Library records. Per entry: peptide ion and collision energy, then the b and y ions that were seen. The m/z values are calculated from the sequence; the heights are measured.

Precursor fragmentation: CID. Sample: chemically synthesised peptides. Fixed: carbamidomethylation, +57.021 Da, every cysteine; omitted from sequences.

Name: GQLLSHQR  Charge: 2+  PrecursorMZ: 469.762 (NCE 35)
mass_to_charge:175.1190, int:38, assignment:y1
mass_to_charge:186.0873, int:44, assignment:b2
mass_to_charge:264.1379, int:4, assignment:y4^2
mass_to_charge:299.1714, int:45, assignment:b3
mass_to_charge:303.1775, int:22, assignment:y2
mass_to_charge:320.6799, int:4, assignment:y5^2
mass_to_charge:377.2219, int:62, assignment:y6^2
mass_to_charge:412.2554, int:15, assignment:b4
mass_to_charge:440.2365, int:29, assignment:y3
mass_to_charge:441.2512, int:22, assignment:y7^2
mass_to_charge:499.2875, int:4, assignment:b5
mass_to_charge:527.2685, int:100, assignment:y4
mass_to_charge:636.3464, int:14, assignment:b6
mass_to_charge:640.3525, int:93, assignment:y5
mass_to_charge:753.4366, int:57, assignment:y6
mass_to_charge:764.4050, int:66, assignment:b7

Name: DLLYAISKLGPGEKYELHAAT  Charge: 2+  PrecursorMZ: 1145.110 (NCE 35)
mass_to_charge:342.2024, int:2, assignment:b3
mass_to_charge:399.1987, int:3, assignment:y4
mass_to_charge:505.2657, int:4, assignment:b4
mass_to_charge:512.2827, int:3, assignment:y5
mass_to_charge:576.3028, int:19, assignment:b5
mass_to_charge:586.3397, int:1, assignment:b11^2
mass_to_charge:608.3038, int:1, assignment:y11^2
mass_to_charge:636.8146, int:1, assignment:y12^2
mass_to_charge:641.3253, int:2, assignment:y6
mass_to_charge:679.3718, int:1, assignment:b13^2
mass_to_charge:689.3868, int:13, assignment:b6
mass_to_charge:693.3566, int:1, assignment:y13^2
mass_to_charge:743.4192, int:1, assignment:b14^2
mass_to_charge:757.4041, int:1, assignment:y14^2
mass_to_charge:776.4189, int:7, assignment:b7
mass_to_charge:800.9201, int:2, assignment:y15^2
mass_to_charge:804.3887, int:4, assignment:y7
mass_to_charge:857.4622, int:4, assignment:y16^2
mass_to_charge:889.4722, int:1, assignment:b16^2
mass_to_charge:892.9807, int:3, assignment:y17^2
mass_to_charge:904.5139, int:4, assignment:b8
mass_to_charge:932.4836, int:9, assignment:y8
mass_to_charge:946.0142, int:1, assignment:b17^2
mass_to_charge:974.5124, int:7, assignment:y18^2
mass_to_charge:1017.5979, int:31, assignment:b9
mass_to_charge:1031.0544, int:3, assignment:y19^2
mass_to_charge:1050.0623, int:71, assignment:b19^2
mass_to_charge:1061.5262, int:2, assignment:y9
mass_to_charge:1074.6194, int:17, assignment:b10
mass_to_charge:1085.5808, int:100, assignment:b20^2
mass_to_charge:1087.5964, int:19, assignment:y20^2
mass_to_charge:1118.5476, int:4, assignment:y10

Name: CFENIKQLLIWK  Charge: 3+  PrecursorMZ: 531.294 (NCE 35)
mass_to_charge:147.1128, int:1, assignment:y1
mass_to_charge:167.0997, int:1, assignment:y2^2
mass_to_charge:280.1837, int:41, assignment:y4^2
mass_to_charge:308.1064, int:13, assignment:b2
mass_to_charge:333.1921, int:31, assignment:y2
mass_to_charge:336.7258, int:2, assignment:y5^2
mass_to_charge:396.6891, int:4, assignment:b6^2
mass_to_charge:400.7551, int:6, assignment:y6^2
mass_to_charge:437.1489, int:10, assignment:b3
mass_to_charge:446.2762, int:34, assignment:y3
mass_to_charge:460.7184, int:7, assignment:b7^2
mass_to_charge:464.8026, int:34, assignment:y7^2
mass_to_charge:517.2604, int:10, assignment:b8^2
mass_to_charge:521.3446, int:13, assignment:y8^2
mass_to_charge:551.1918, int:12, assignment:b4
mass_to_charge:559.3602, int:49, assignment:y4
mass_to_charge:573.8024, int:4, assignment:b9^2
mass_to_charge:578.3661, int:18, assignment:y9^2
mass_to_charge:630.3445, int:4, assignment:b10^2
mass_to_charge:642.8873, int:100, assignment:y10^2
mass_to_charge:664.2759, int:30, assignment:b5
mass_to_charge:672.4443, int:42, assignment:y5
mass_to_charge:716.4216, int:33, assignment:y11^2
mass_to_charge:723.3841, int:5, assignment:b11^2
mass_to_charge:792.3709, int:8, assignment:b6
mass_to_charge:800.5029, int:52, assignment:y6
mass_to_charge:920.4294, int:4, assignment:b7
mass_to_charge:928.5978, int:5, assignment:y7
mass_to_charge:1033.5135, int:2, assignment:b8
mass_to_charge:1041.6819, int:1, assignment:y8
mass_to_charge:1146.5975, int:4, assignment:b9
mass_to_charge:1155.7249, int:1, assignment:y9
mass_to_charge:1259.6816, int:3, assignment:b10

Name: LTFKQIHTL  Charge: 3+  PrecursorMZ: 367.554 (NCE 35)
mass_to_charge:132.1019, int:1, assignment:y1
mass_to_charge:215.1390, int:12, assignment:b2
mass_to_charge:233.1496, int:3, assignment:y2
mass_to_charge:242.1499, int:1, assignment:y4^2
mass_to_charge:245.6548, int:1, assignment:b4^2
mass_to_charge:306.1792, int:2, assignment:y5^2
mass_to_charge:309.6841, int:1, assignment:b5^2
mass_to_charge:362.2074, int:1, assignment:b3
mass_to_charge:370.2085, int:1, assignment:y3
mass_to_charge:370.2267, int:1, assignment:y6^2
mass_to_charge:434.7556, int:13, assignment:b7^2
mass_to_charge:443.7609, int:100, assignment:y7^2
mass_to_charge:483.2926, int:2, assignment:y4
mass_to_charge:485.2794, int:19, assignment:b8^2
mass_to_charge:490.3024, int:11, assignment:b4
mass_to_charge:494.2847, int:57, assignment:y8^2
mass_to_charge:611.3511, int:2, assignment:y5
mass_to_charge:618.3610, int:1, assignment:b5
mass_to_charge:731.4450, int:1, assignment:b6
mass_to_charge:739.4461, int:1, assignment:y6
mass_to_charge:886.5145, int:1, assignment:y7

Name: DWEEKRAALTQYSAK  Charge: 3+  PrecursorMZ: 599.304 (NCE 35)
mass_to_charge:218.1499, int:2, assignment:y2
mass_to_charge:302.1135, int:9, assignment:b2
mass_to_charge:305.1819, int:3, assignment:y3
mass_to_charge:349.1794, int:1, assignment:y6^2
mass_to_charge:405.7214, int:1, assignment:y7^2
mass_to_charge:422.7010, int:2, assignment:b6^2
mass_to_charge:431.1561, int:4, assignment:b3
mass_to_charge:441.2400, int:1, assignment:y8^2
mass_to_charge:458.2196, int:2, assignment:b7^2
mass_to_charge:468.2453, int:7, assignment:y4
mass_to_charge:476.7585, int:2, assignment:y9^2
mass_to_charge:550.2802, int:7, assignment:b9^2
mass_to_charge:554.8091, int:7, assignment:y10^2
mass_to_charge:596.3038, int:1, assignment:y5
mass_to_charge:618.8566, int:41, assignment:y11^2
mass_to_charge:664.8333, int:3, assignment:b11^2
mass_to_charge:683.3779, int:45, assignment:y12^2
mass_to_charge:688.2937, int:1, assignment:b5
mass_to_charge:697.3515, int:13, assignment:y6
mass_to_charge:746.3650, int:2, assignment:b12^2
mass_to_charge:747.8992, int:100, assignment:y13^2
mass_to_charge:789.8810, int:2, assignment:b13^2
mass_to_charge:810.4356, int:10, assignment:y7
mass_to_charge:825.3995, int:11, assignment:b14^2
mass_to_charge:840.9388, int:2, assignment:y14^2
mass_to_charge:844.3948, int:1, assignment:b6
mass_to_charge:881.4727, int:3, assignment:y8
mass_to_charge:915.4319, int:1, assignment:b7
mass_to_charge:952.5098, int:4, assignment:y9
mass_to_charge:986.4690, int:1, assignment:b8
mass_to_charge:1099.5531, int:1, assignment:b9
mass_to_charge:1108.6110, int:1, assignment:y10
mass_to_charge:1200.6007, int:1, assignment:b10
mass_to_charge:1236.7059, int:1, assignment:y11
mass_to_charge:1328.6593, int:1, assignment:b11
mass_to_charge:1365.7485, int:1, assignment:y12

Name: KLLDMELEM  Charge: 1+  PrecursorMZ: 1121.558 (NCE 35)
mass_to_charge:392.1850, int:1, assignment:y3
mass_to_charge:470.2973, int:1, assignment:b4
mass_to_charge:521.2276, int:1, assignment:y4
mass_to_charge:601.3378, int:14, assignment:b5
mass_to_charge:652.2681, int:4, assignment:y5
mass_to_charge:730.3804, int:24, assignment:b6
mass_to_charge:767.2950, int:1, assignment:y6
mass_to_charge:843.4645, int:48, assignment:b7
mass_to_charge:972.5070, int:100, assignment:b8

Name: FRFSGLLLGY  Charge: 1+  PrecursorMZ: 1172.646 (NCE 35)
mass_to_charge:352.1867, int:1, assignment:y3
mass_to_charge:451.2452, int:7, assignment:b3
mass_to_charge:465.2708, int:2, assignment:y4
mass_to_charge:538.2772, int:10, assignment:b4
mass_to_charge:578.3548, int:13, assignment:y5
mass_to_charge:595.2987, int:13, assignment:b5
mass_to_charge:635.3763, int:2, assignment:y6
mass_to_charge:708.3828, int:19, assignment:b6
mass_to_charge:722.4083, int:1, assignment:y7
mass_to_charge:821.4669, int:34, assignment:b7
mass_to_charge:869.4767, int:4, assignment:y8
mass_to_charge:934.5509, int:49, assignment:b8
mass_to_charge:991.5724, int:100, assignment:b9
mass_to_charge:1025.5779, int:12, assignment:y9

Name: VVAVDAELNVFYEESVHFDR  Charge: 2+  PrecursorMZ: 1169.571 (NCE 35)
mass_to_charge:369.2496, int:3, assignment:b4
mass_to_charge:437.2143, int:9, assignment:y3
mass_to_charge:484.2766, int:3, assignment:b5
mass_to_charge:555.3137, int:24, assignment:b6
mass_to_charge:574.2732, int:39, assignment:y4
mass_to_charge:664.7990, int:8, assignment:y10^2
mass_to_charge:673.3416, int:13, assignment:y5
mass_to_charge:684.3563, int:13, assignment:b7
mass_to_charge:714.3331, int:3, assignment:y11^2
mass_to_charge:760.3737, int:34, assignment:y6
mass_to_charge:771.3546, int:1, assignment:y12^2
mass_to_charge:797.4404, int:7, assignment:b8
mass_to_charge:889.4163, int:23, assignment:y7
mass_to_charge:892.4179, int:13, assignment:y14^2
mass_to_charge:911.4833, int:18, assignment:b9
mass_to_charge:927.9365, int:15, assignment:y15^2
mass_to_charge:951.4677, int:9, assignment:b17^2
mass_to_charge:985.4500, int:16, assignment:y16^2
mass_to_charge:1010.5517, int:30, assignment:b10
mass_to_charge:1018.4589, int:51, assignment:y8
mass_to_charge:1034.9841, int:9, assignment:y17^2
mass_to_charge:1082.5153, int:10, assignment:b19^2
mass_to_charge:1157.6201, int:4, assignment:b11
mass_to_charge:1181.5222, int:42, assignment:y9
mass_to_charge:1320.6835, int:3, assignment:b12
mass_to_charge:1328.5906, int:100, assignment:y10
mass_to_charge:1427.6591, int:27, assignment:y11
mass_to_charge:1449.7261, int:5, assignment:b13
mass_to_charge:1541.7019, int:44, assignment:y12
mass_to_charge:1578.7687, int:4, assignment:b14
mass_to_charge:1654.7860, int:30, assignment:y13
mass_to_charge:1665.8007, int:3, assignment:b15
mass_to_charge:1764.8690, int:2, assignment:b16
mass_to_charge:1783.8286, int:12, assignment:y14
mass_to_charge:1854.8657, int:7, assignment:y15
mass_to_charge:1901.9280, int:9, assignment:b17
mass_to_charge:1969.8927, int:8, assignment:y16

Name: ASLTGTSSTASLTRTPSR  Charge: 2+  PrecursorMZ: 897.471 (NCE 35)
mass_to_charge:262.1510, int:1, assignment:y2
mass_to_charge:272.1605, int:2, assignment:b3
mass_to_charge:359.2037, int:56, assignment:y3
mass_to_charge:373.2082, int:6, assignment:b4
mass_to_charge:430.2296, int:19, assignment:b5
mass_to_charge:460.2514, int:63, assignment:y4
mass_to_charge:531.2773, int:10, assignment:b6
mass_to_charge:545.3042, int:12, assignment:y10^2
mass_to_charge:588.8202, int:15, assignment:y11^2
mass_to_charge:616.3525, int:16, assignment:y5
mass_to_charge:618.3093, int:100, assignment:b7
mass_to_charge:632.3362, int:41, assignment:y12^2
mass_to_charge:705.3414, int:18, assignment:b8
mass_to_charge:711.3708, int:68, assignment:y14^2
mass_to_charge:717.4002, int:31, assignment:y6
mass_to_charge:761.8947, int:40, assignment:y15^2
mass_to_charge:806.3890, int:27, assignment:b9
mass_to_charge:810.4154, int:39, assignment:b17^2
mass_to_charge:818.4366, int:39, assignment:y16^2
mass_to_charge:830.4843, int:17, assignment:y7
mass_to_charge:877.4261, int:66, assignment:b10
mass_to_charge:917.5163, int:8, assignment:y8
mass_to_charge:964.4582, int:14, assignment:b11
mass_to_charge:988.5534, int:15, assignment:y9
mass_to_charge:1089.6011, int:6, assignment:y10
mass_to_charge:1176.6332, int:27, assignment:y11
mass_to_charge:1178.5900, int:14, assignment:b13
mass_to_charge:1263.6652, int:13, assignment:y12
mass_to_charge:1334.6910, int:49, assignment:b14
mass_to_charge:1364.7129, int:6, assignment:y13
mass_to_charge:1421.7343, int:4, assignment:y14
mass_to_charge:1435.7388, int:38, assignment:b15
mass_to_charge:1522.7820, int:3, assignment:y15
mass_to_charge:1619.8235, int:40, assignment:b17

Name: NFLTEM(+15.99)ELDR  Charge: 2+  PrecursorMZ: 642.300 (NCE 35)
mass_to_charge:262.1186, int:22, assignment:b2
mass_to_charge:290.1459, int:13, assignment:y2
mass_to_charge:340.1576, int:1, assignment:y5^2
mass_to_charge:375.2027, int:41, assignment:b3
mass_to_charge:403.2299, int:5, assignment:y3
mass_to_charge:404.6789, int:1, assignment:y6^2
mass_to_charge:455.2028, int:1, assignment:y7^2
mass_to_charge:476.2504, int:11, assignment:b4
mass_to_charge:511.7448, int:17, assignment:y8^2
mass_to_charge:532.2725, int:8, assignment:y4
mass_to_charge:585.2790, int:12, assignment:y9^2
mass_to_charge:605.2930, int:6, assignment:b5
mass_to_charge:679.3079, int:16, assignment:y5
mass_to_charge:752.3284, int:3, assignment:b6
mass_to_charge:808.3505, int:30, assignment:y6
mass_to_charge:881.3710, int:3, assignment:b7
mass_to_charge:909.3982, int:100, assignment:y7
mass_to_charge:994.4550, int:8, assignment:b8
mass_to_charge:1022.4823, int:88, assignment:y8
mass_to_charge:1109.4819, int:6, assignment:b9

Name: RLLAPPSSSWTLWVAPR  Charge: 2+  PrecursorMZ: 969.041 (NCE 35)
mass_to_charge:270.1924, int:1, assignment:b2
mass_to_charge:272.1717, int:1, assignment:y2
mass_to_charge:343.2088, int:2, assignment:y3
mass_to_charge:383.2765, int:3, assignment:b3
mass_to_charge:442.2773, int:2, assignment:y4
mass_to_charge:454.3136, int:8, assignment:b4
mass_to_charge:455.2613, int:2, assignment:b9^2
mass_to_charge:548.3009, int:1, assignment:b10^2
mass_to_charge:551.3664, int:4, assignment:b5
mass_to_charge:558.3035, int:2, assignment:y9^2
mass_to_charge:598.8248, int:3, assignment:b11^2
mass_to_charge:601.8195, int:2, assignment:y10^2
mass_to_charge:628.3566, int:9, assignment:y5
mass_to_charge:645.3355, int:3, assignment:y11^2
mass_to_charge:648.4191, int:4, assignment:b6
mass_to_charge:655.3668, int:3, assignment:b12^2
mass_to_charge:735.4512, int:5, assignment:b7
mass_to_charge:741.4406, int:11, assignment:y6
mass_to_charge:742.3882, int:15, assignment:y13^2
mass_to_charge:748.4064, int:12, assignment:b13^2
mass_to_charge:777.9068, int:9, assignment:y14^2
mass_to_charge:797.9407, int:6, assignment:b14^2
mass_to_charge:822.4832, int:13, assignment:b8
mass_to_charge:833.4592, int:100, assignment:b15^2
mass_to_charge:842.4883, int:9, assignment:y7
mass_to_charge:890.9908, int:2, assignment:y16^2
mass_to_charge:909.5153, int:9, assignment:b9
mass_to_charge:1028.5676, int:9, assignment:y8
mass_to_charge:1095.5946, int:6, assignment:b10
mass_to_charge:1115.5996, int:7, assignment:y9
mass_to_charge:1196.6422, int:9, assignment:b11
mass_to_charge:1202.6317, int:6, assignment:y10
mass_to_charge:1289.6637, int:5, assignment:y11
mass_to_charge:1309.7263, int:18, assignment:b12
mass_to_charge:1386.7164, int:14, assignment:y12
mass_to_charge:1483.7692, int:45, assignment:y13
mass_to_charge:1495.8057, int:7, assignment:b13
mass_to_charge:1554.8064, int:7, assignment:y14
mass_to_charge:1594.8740, int:11, assignment:b14
mass_to_charge:1665.9111, int:23, assignment:b15
mass_to_charge:1667.8904, int:9, assignment:y15
mass_to_charge:1762.9639, int:8, assignment:b16
mass_to_charge:1780.9745, int:21, assignment:y16

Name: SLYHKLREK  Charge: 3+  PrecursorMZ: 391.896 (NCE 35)
mass_to_charge:147.1128, int:2, assignment:y1
mass_to_charge:201.1234, int:9, assignment:b2
mass_to_charge:251.1264, int:1, assignment:b4^2
mass_to_charge:273.1739, int:2, assignment:y4^2
mass_to_charge:276.1554, int:1, assignment:y2
mass_to_charge:315.1739, int:1, assignment:b5^2
mass_to_charge:337.2214, int:2, assignment:y5^2
mass_to_charge:364.1867, int:4, assignment:b3
mass_to_charge:371.7159, int:2, assignment:b6^2
mass_to_charge:405.7509, int:13, assignment:y6^2
mass_to_charge:432.2565, int:1, assignment:y3
mass_to_charge:449.7665, int:1, assignment:b7^2
mass_to_charge:487.2825, int:100, assignment:y7^2
mass_to_charge:501.2456, int:3, assignment:b4
mass_to_charge:514.2878, int:7, assignment:b8^2
mass_to_charge:543.8246, int:5, assignment:y8^2
mass_to_charge:545.3406, int:4, assignment:y4
mass_to_charge:629.3406, int:1, assignment:b5
mass_to_charge:673.4355, int:5, assignment:y5
mass_to_charge:742.4246, int:1, assignment:b6
mass_to_charge:810.4944, int:1, assignment:y6
mass_to_charge:898.5258, int:1, assignment:b7
mass_to_charge:973.5578, int:1, assignment:y7